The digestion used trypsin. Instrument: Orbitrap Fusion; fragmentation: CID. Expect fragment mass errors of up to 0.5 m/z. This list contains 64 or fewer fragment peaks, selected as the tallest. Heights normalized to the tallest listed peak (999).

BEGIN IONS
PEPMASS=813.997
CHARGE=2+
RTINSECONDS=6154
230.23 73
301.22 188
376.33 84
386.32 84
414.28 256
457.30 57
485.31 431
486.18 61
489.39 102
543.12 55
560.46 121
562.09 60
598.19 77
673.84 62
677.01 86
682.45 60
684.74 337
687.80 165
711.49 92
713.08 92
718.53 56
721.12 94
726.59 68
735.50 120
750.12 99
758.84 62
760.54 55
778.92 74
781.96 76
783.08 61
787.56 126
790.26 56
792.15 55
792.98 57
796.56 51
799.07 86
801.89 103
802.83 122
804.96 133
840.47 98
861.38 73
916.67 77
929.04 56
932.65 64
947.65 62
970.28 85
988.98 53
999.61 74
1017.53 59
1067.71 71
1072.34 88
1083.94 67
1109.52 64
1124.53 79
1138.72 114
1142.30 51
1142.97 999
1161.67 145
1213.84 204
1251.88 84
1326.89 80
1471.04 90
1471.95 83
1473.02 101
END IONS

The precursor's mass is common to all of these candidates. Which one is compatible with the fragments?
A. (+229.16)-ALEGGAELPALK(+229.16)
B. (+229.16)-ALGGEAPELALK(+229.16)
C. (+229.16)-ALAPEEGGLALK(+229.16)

(+229.16)-ALAPEEGGLALK(+229.16) (C).

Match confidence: 0.99
Assigned peaks:
y1 376.33
y2 489.39
y3 560.46
y6 787.56
y7 916.67
y10 1213.84
y11 1326.89
b1 301.22
b2 414.28
b3 485.31
b5 711.49
b6 840.47
b9 1067.71
b10 1138.72
b11 1251.88
a2 386.32
a3 457.30
p-H2O(2+) 804.96
b3 iso1 486.18